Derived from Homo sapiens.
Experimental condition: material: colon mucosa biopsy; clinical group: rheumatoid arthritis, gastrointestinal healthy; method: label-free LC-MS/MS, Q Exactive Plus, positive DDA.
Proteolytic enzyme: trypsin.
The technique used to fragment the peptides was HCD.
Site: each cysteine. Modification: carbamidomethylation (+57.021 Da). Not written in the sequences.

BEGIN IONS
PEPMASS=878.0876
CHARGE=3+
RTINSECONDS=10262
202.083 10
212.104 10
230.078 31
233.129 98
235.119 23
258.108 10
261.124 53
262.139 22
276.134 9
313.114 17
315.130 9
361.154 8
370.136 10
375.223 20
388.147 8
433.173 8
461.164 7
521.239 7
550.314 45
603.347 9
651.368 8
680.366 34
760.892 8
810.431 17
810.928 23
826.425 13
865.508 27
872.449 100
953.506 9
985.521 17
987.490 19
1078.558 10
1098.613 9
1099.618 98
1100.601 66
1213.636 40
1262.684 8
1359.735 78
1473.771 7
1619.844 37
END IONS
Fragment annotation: a2 at 202.083, b2 at 230.078, int. YP-CO at 233.129, int. PH at 235.119, int. QE at 258.108, int. YP at 261.124, y2 at 262.139, int. FQ at 276.134, b3-H2O at 313.114, int. QEG at 315.130, b4-H2O at 370.136, y3 at 375.223, b4 at 388.147, int. YPYP at 521.239, y9++ at 550.314, y5 at 651.368, y11++ at 680.366, y13++ at 810.431, y13++ isotope at 810.928, y7 at 865.508, y9 at 1099.618, y10 at 1262.684, y11 at 1359.735, y13 at 1619.844
Peptide: NDTGFQEGYPYPYPHTLYLLDK with an M+1 precursor
How sure: probable, 90%
Mods: none | Chemical formula: C124H171N27O37 | Theoretical neutral mass: 2630.2329 Da | Order not fixed by the main ion series: N1-D2, T3-G4, F5-Y9, P10-Y11, P14-H15, T16-L17, Y18-L19, D21-K22